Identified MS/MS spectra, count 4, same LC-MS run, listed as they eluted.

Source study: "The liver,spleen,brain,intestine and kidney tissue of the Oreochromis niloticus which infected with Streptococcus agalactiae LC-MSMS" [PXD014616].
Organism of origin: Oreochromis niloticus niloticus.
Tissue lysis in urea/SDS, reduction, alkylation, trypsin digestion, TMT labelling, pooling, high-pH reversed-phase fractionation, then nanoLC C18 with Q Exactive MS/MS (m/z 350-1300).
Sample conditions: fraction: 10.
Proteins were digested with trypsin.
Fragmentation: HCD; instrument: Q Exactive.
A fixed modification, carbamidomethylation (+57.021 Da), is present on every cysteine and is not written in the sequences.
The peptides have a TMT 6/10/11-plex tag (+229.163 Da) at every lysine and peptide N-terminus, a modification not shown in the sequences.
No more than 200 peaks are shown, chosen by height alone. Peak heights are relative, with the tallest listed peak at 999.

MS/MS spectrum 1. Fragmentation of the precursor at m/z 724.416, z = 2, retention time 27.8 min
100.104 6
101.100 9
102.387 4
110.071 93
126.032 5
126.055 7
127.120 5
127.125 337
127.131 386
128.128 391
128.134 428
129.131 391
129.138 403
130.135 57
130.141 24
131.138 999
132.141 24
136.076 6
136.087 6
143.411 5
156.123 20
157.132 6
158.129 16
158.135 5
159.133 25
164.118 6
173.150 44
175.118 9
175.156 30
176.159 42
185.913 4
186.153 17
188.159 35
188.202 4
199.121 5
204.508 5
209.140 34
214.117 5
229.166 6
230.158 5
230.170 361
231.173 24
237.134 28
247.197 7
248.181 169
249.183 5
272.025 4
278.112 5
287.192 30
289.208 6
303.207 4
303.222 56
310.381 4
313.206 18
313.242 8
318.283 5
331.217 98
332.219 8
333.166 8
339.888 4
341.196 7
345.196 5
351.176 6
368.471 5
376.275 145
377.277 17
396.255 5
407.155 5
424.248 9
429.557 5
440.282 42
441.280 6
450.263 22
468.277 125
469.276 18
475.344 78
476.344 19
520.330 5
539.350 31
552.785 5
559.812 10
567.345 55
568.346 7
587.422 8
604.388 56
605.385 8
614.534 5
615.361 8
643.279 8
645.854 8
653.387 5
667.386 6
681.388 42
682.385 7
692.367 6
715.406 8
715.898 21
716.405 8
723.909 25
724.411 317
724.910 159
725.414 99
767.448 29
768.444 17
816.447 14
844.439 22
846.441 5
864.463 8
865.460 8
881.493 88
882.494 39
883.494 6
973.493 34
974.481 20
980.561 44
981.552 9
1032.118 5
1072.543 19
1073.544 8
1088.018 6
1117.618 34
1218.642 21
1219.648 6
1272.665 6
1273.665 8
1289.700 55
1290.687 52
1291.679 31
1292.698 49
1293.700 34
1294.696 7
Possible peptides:
1. THVNYEVK (99%)
PTMs: only the fixed ones; Source protein: Trifunctional enzyme subunit alpha, mitochondrial (HADHA, A0A669EGE5); Location: 39-46; Neutral mass: 1446.817 Da
Peak identities:
110.071  H immonium
127.120  tag reporter
127.125  tag reporter
127.131  tag reporter
128.128  tag reporter
128.134  tag reporter
129.131  tag reporter
129.138  tag reporter
130.135  tag reporter
130.141  tag reporter
131.138  tag reporter
132.141  tag reporter iso1
136.076  Y immonium
209.140  internal HV-CO
214.117  internal VN
230.170  intact tag
231.173  intact tag iso1
237.134  internal HV
278.112  internal NY
303.222  a1
331.217  b1
332.219  b1 iso1
341.196  b4 2+
351.176  internal HVN
376.275  y1
377.277  y1 iso1
407.155  internal NYE
440.282  a2
450.263  b2-H2O
468.277  b2
469.276  b2 iso1
475.344  y2
476.344  y2 iso1
539.350  a3
567.345  b3
568.346  b3 iso1
604.388  y3
681.388  b4
715.406  precursor-H2O 2+
715.898  precursor-NH3 2+
716.405  precursor-NH3 2+ iso1
767.448  y4
864.463  y5-NH3
865.460  y5-NH3 iso1
881.493  y5
882.494  y5 iso1
883.494  y5 iso2
973.493  b6
980.561  y6
1117.618  y7

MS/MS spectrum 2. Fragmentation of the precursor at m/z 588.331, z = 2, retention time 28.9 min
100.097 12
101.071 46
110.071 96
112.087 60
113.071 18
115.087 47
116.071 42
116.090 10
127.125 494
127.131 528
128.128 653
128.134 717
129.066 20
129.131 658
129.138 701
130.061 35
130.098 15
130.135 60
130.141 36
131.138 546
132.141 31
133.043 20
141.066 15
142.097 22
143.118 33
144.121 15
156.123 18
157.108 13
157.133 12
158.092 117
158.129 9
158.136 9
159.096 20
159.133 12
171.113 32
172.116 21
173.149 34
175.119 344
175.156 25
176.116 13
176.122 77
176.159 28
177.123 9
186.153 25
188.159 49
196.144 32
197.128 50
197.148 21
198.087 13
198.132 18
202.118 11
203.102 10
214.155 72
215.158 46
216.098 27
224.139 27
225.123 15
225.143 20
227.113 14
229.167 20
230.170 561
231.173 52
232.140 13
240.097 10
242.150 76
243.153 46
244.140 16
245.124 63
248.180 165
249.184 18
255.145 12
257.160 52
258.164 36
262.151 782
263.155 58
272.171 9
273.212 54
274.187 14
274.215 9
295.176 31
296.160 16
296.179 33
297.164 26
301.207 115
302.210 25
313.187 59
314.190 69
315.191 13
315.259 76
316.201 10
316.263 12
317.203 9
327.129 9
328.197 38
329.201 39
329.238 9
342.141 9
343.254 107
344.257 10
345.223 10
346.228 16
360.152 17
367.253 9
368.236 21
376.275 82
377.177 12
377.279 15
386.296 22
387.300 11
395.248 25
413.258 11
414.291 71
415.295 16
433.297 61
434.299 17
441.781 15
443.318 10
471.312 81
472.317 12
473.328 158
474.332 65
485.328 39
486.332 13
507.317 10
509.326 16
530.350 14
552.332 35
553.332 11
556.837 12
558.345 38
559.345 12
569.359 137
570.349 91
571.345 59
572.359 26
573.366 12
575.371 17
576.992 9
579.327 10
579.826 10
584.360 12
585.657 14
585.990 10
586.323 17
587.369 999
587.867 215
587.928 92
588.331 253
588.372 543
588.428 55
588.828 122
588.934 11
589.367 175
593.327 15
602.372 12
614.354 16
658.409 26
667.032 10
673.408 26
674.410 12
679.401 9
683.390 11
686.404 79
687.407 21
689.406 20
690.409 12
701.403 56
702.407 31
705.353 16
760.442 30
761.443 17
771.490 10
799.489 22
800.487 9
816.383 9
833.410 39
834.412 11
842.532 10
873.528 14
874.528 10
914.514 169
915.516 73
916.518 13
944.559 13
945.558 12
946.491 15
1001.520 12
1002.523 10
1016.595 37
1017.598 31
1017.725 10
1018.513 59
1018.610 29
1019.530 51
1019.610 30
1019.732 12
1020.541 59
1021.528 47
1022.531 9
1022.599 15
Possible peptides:
1. IQSQIDSR (99%)
PTMs: only the fixed ones; Source protein: Desmoplakin a (DSP, I3JTG4); Location: 878-885; Neutral mass: 1174.647 Da
Peak identities:
101.071  Q immonium
112.087  R-NH3 immonium
127.125  tag reporter
127.131  tag reporter
128.128  tag reporter
128.134  tag reporter
129.131  tag reporter
129.138  tag reporter
130.135  tag reporter
130.141  tag reporter
131.138  tag reporter
132.141  tag reporter iso1
157.108  y1-H2O
158.092  y1-NH3
159.096  y1-NH3 iso1
175.119  y1
176.122  y1 iso1
177.123  y1 iso2
230.170  intact tag
231.173  intact tag iso1
244.140  y2-H2O
245.124  y2-NH3
262.151  y2
263.155  y2 iso1
315.259  a1
316.263  a1 iso1
343.254  b1
344.257  b1 iso1
360.152  y3-NH3
377.177  y3
443.318  a2
471.312  b2
472.317  b2 iso1
530.350  a3
558.345  b3
559.345  b3 iso1
579.327  precursor-H2O 2+
579.826  precursor-H2O 2+ iso1
588.331  precursor 2+
588.828  precursor 2+ iso1
658.409  a4
686.404  b4
687.407  b4 iso1
705.353  y6
771.490  a5
799.489  b5
800.487  b5 iso1
816.383  y7-NH3
833.410  y7
834.412  y7 iso1
914.514  b6
915.516  b6 iso1
916.518  b6 iso2

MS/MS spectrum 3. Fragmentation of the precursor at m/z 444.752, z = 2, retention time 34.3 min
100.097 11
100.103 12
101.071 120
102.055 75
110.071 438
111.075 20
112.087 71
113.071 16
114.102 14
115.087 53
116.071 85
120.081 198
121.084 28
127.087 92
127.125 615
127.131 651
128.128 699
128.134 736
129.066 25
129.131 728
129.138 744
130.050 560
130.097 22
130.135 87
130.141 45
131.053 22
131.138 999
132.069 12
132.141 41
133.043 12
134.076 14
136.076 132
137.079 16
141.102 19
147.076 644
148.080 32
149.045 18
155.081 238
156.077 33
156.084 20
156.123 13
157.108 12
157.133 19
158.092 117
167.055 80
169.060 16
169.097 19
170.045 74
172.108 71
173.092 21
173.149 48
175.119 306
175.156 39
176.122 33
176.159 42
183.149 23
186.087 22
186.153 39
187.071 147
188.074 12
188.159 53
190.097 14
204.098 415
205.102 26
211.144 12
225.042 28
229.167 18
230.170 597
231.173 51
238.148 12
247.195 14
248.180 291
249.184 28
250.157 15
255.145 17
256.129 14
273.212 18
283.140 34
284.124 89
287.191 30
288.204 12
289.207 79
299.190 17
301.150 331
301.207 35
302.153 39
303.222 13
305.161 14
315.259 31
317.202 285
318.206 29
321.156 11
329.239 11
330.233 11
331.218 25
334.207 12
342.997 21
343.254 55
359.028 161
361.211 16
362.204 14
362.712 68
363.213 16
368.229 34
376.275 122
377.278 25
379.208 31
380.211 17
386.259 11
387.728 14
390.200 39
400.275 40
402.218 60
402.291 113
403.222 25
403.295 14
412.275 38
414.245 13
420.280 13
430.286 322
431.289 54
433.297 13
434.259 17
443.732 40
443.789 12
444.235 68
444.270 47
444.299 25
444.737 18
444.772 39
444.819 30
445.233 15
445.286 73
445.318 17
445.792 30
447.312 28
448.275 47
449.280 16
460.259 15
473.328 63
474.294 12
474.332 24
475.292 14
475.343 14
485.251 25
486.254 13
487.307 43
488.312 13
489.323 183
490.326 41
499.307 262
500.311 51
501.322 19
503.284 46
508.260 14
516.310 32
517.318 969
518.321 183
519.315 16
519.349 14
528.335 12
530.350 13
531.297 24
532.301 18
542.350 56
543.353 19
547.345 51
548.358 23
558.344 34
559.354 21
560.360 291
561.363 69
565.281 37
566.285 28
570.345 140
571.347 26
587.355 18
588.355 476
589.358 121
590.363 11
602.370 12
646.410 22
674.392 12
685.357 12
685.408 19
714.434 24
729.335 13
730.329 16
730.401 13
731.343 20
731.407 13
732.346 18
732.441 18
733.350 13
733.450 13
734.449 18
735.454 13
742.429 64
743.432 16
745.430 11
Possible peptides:
1. SLSAPGQ (98%)
PTMs: only the fixed ones; Neutral mass: 887.489 Da
Peak identities:
101.071  Q immonium
127.087  internal PG-CO
127.125  tag reporter
127.131  tag reporter
128.128  tag reporter
128.134  tag reporter
129.066  y1-H2O
129.131  tag reporter
129.138  tag reporter
130.135  tag reporter
130.141  tag reporter
131.138  tag reporter
132.141  tag reporter iso1
141.102  internal AP-CO
147.076  y1
148.080  y1 iso1
155.081  internal PG
156.084  internal PG iso1
169.097  internal AP
186.087  y2-H2O
187.071  y2-NH3
188.074  y2-NH3 iso1
204.098  y2
205.102  y2 iso1
230.170  intact tag
231.173  intact tag iso1
256.129  internal SAP
283.140  y3-H2O
284.124  y3-NH3
289.207  a1
301.150  y3
302.153  y3 iso1
317.202  b1
318.206  b1 iso1
402.291  a2
403.295  a2 iso1
412.275  b2-H2O
430.286  b2
431.289  b2 iso1
489.323  a3
490.326  a3 iso1
499.307  b3-H2O
500.311  b3-H2O iso1
517.318  b3
518.321  b3 iso1
560.360  a4
561.363  a4 iso1
570.345  b4-H2O
571.347  b4-H2O iso1
588.355  b4
589.358  b4 iso1
590.363  b4 iso2
685.408  b5
714.434  a6
742.429  b6
743.432  b6 iso1

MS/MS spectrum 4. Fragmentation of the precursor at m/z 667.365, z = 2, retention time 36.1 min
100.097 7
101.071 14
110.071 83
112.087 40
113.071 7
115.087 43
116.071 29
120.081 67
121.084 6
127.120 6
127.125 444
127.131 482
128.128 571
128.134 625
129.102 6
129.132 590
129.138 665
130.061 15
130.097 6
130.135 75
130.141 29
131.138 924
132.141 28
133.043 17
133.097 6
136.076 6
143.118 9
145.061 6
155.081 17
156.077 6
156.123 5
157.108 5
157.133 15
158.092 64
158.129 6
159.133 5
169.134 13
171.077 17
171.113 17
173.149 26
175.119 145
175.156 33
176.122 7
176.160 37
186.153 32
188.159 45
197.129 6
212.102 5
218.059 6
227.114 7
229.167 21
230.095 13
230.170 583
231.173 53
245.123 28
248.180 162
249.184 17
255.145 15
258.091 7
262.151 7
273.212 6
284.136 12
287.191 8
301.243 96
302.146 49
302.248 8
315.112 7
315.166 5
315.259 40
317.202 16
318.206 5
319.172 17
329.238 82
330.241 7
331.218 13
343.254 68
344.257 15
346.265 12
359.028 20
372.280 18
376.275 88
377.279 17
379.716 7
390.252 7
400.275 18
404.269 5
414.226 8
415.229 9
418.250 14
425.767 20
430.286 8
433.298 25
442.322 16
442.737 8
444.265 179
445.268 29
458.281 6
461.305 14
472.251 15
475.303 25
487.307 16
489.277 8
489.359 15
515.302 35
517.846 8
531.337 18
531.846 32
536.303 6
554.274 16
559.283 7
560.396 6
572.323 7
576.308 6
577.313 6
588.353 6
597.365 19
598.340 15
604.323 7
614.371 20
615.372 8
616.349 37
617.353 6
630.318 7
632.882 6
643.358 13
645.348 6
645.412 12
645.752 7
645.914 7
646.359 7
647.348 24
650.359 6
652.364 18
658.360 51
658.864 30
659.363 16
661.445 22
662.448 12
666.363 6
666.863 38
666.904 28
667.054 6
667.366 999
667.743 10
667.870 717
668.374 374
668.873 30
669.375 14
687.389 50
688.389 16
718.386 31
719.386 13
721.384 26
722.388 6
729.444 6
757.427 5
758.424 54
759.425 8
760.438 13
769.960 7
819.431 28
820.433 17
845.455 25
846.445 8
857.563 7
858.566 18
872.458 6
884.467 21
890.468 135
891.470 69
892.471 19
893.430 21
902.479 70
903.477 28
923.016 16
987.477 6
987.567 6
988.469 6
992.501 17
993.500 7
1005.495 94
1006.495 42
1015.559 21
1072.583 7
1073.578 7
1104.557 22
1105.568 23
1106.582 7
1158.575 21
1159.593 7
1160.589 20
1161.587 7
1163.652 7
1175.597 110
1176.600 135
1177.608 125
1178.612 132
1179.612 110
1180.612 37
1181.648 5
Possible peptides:
1. VDATAASGLGSR (99%)
PTMs: only the fixed ones; Source protein: Protein disulfide-isomerase A4 (PDIA4, I3KAI2); Location: 114-125; Neutral mass: 1332.715 Da
Peak identities:
112.087  R-NH3 immonium
127.120  tag reporter
127.125  tag reporter
127.131  tag reporter
128.128  tag reporter
128.134  tag reporter
129.132  tag reporter
129.138  tag reporter
130.135  tag reporter
130.141  tag reporter
131.138  tag reporter
132.141  tag reporter iso1
157.108  y1-H2O
158.092  y1-NH3
175.119  y1
176.122  y1 iso1
230.170  intact tag
231.173  intact tag iso1
245.123  y2-NH3
262.151  y2
301.243  a1
302.146  y3-NH3
302.248  a1 iso1
315.166  internal ATAA
319.172  y3
329.238  b1
330.241  b1 iso1
415.229  y4-NH3
444.265  b2
445.268  b2 iso1
472.251  y5-NH3
487.307  a3
489.277  y5
515.302  b3
559.283  y6-NH3
576.308  y6
588.353  a4
598.340  b4-H2O
616.349  b4
617.353  b4 iso1
630.318  y7-NH3
647.348  y7
658.360  precursor-H2O 2+
658.864  precursor-H2O 2+ iso1
659.363  precursor-H2O 2+ iso2
667.366  precursor 2+
667.870  precursor 2+ iso1
668.374  precursor 2+ iso2
668.873  precursor 2+ iso3
687.389  b5
688.389  b5 iso1
718.386  y8
719.386  y8 iso1
758.424  b6
759.425  b6 iso1
819.431  y9
820.433  y9 iso1
845.455  b7
872.458  y10-H2O
884.467  b8-H2O
890.468  y10
891.470  y10 iso1
892.471  y10 iso2
902.479  b8
903.477  b8 iso1
987.477  y11-H2O
987.567  a9
988.469  y11-NH3
1005.495  y11
1006.495  y11 iso1
1015.559  b9
1072.583  b10
1073.578  b10 iso1